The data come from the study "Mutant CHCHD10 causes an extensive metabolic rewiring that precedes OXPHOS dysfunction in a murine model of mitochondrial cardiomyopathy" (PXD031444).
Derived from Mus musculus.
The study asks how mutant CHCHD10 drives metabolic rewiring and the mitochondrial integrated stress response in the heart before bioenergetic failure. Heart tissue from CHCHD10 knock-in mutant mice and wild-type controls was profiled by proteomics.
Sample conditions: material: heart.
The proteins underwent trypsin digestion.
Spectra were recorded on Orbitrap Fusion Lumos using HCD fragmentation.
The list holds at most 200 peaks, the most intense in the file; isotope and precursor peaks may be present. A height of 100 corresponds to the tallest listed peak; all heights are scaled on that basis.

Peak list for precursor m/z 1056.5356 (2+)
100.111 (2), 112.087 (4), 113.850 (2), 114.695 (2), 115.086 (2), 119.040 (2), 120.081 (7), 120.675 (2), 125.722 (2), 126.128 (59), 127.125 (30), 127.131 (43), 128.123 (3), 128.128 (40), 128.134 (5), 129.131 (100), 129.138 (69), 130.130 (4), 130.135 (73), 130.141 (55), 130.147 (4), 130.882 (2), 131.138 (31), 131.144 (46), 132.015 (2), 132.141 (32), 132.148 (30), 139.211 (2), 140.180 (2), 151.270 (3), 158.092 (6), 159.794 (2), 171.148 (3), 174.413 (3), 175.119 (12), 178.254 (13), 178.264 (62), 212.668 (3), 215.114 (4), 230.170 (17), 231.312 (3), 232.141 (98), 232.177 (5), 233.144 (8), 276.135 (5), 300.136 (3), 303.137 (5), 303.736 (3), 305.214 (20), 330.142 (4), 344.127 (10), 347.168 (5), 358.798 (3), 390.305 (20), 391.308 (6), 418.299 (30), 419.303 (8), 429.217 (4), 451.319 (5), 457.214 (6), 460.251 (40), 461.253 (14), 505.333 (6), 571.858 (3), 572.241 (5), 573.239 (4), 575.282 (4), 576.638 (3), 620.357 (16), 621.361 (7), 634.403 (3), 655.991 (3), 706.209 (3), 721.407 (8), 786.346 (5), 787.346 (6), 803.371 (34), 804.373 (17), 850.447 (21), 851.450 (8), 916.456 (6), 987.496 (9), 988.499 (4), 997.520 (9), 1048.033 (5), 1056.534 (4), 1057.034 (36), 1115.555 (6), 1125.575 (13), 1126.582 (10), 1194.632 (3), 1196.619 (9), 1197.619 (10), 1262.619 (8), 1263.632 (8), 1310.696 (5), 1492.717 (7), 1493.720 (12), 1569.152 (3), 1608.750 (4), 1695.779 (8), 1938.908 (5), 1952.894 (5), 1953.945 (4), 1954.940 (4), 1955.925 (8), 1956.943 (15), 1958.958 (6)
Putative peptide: (+304.21)-ISDTEFQALPMDLDGR, probability 99%
Modified residues: a TMTpro tag on the N-terminus
Precursor mass error: +1.7 ppm
Explained intensity: 80%
Backbone bonds with an ion: 14 of 15
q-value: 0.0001
Residues the ladder does not order: P10-M11
Labelled peaks: 112.087 R-NH3 immonium | 120.081 F immonium | 126.128 reporter | 127.125 reporter | 127.131 reporter | 128.123 reporter | 128.128 reporter | 128.134 reporter | 129.131 reporter | 129.138 reporter | 130.130 reporter | 130.135 reporter | 130.141 reporter | 130.147 reporter | 131.138 reporter | 131.144 reporter | 132.141 reporter | 132.148 reporter | 158.092 y1-NH3 | 175.119 y1 | 215.114 y2-NH3 | 232.141 y2 | 233.144 y2 isotope | 276.135 int(FQ) | 305.214 whole tag | 330.142 y3-NH3 | 344.127 int(PMD) | 347.168 y3 | 390.305 a1 | 391.308 a1 isotope | 418.299 b1 | 419.303 b1 isotope | 457.214 int(LPMD) | 460.251 y4 | 461.253 y4 isotope | 505.333 b2 | 572.241 int(PMDLD) | 573.239 int(PMDLD) isotope | 575.282 y5 | 620.357 b3 | 621.361 b3 isotope | 721.407 b4 | 786.346 y7-NH3 | 803.371 y7 | 804.373 y7 isotope | 850.447 b5 | 851.450 b5 isotope | 916.456 y8 | 987.496 y9 | 988.499 y9 isotope | 997.520 b6 | 1048.033 precursor-NH3++ | 1056.534 precursor++ | 1115.555 y10 | 1125.575 b7 | 1126.582 b7 isotope | 1196.619 b8 | 1197.619 b8 isotope | 1262.619 y11 | 1263.632 y11 isotope | 1492.717 y13 | 1493.720 y13 isotope